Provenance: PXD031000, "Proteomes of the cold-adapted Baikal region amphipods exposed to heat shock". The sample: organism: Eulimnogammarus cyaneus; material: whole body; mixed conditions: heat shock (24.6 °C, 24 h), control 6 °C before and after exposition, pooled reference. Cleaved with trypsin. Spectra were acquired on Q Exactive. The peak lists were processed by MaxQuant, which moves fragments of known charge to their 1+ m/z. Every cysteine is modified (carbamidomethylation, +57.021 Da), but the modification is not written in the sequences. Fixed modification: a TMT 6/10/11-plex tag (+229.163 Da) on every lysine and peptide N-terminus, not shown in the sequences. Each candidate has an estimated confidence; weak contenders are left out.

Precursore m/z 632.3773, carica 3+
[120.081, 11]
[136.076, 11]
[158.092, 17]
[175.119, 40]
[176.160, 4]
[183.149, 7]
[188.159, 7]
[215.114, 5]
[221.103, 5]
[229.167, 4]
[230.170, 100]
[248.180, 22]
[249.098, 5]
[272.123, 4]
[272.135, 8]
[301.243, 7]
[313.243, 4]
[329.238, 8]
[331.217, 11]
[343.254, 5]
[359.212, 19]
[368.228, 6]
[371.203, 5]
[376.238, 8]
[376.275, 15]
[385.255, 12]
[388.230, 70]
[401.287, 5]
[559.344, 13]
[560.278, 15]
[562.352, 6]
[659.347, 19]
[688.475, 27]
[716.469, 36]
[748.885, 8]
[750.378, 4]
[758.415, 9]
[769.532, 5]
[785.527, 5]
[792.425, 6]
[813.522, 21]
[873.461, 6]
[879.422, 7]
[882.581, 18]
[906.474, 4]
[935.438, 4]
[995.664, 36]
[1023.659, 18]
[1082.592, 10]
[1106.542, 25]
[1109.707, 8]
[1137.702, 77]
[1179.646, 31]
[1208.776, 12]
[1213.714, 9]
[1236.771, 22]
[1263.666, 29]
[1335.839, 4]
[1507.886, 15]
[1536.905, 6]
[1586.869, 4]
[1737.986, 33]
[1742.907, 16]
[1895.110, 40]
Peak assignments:
- 175.119: y1 +R
- 388.230: y4 +VGG
- 560.278: y6 +GD
- 659.347: y7 +V
- 758.415: y8 +V
- 1082.592: y11 +PIN
- 1179.646: y12 +P
- 1536.905: y13 +K
- 359.212: b1 +E
- 716.469: b2 +K
- 813.522: b3 +P
- 1023.659: b5 +PI
- 1137.702: b6 +N
- 1236.771: b7 +V
- 1335.839: b8 +V
- 1507.886: b10 +GD
- 158.092: y1-NH3
- 215.114: y2-NH3
- 272.135: y3-NH3
- 371.203: y4-NH3
- 331.217: a1
- 688.475: a2
- 785.527: a3
- 995.664: a5
- 1109.707: a6
- 1208.776: a7
- 1895.110: precursor
- 272.123: int VGD
- 230.170: intact tag
ID: EKPPINVVGDVGGR
ID confidence: firm, 99%
Modifications: only the fixed ones; Elemental formula: C78[13C]8H145N21[15N]2O24; Monoisotopic mass: 1894.1042 Da; Explained intensity: 67%; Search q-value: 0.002; Order taken from the database: P4-I5, G9-D10, V11-G13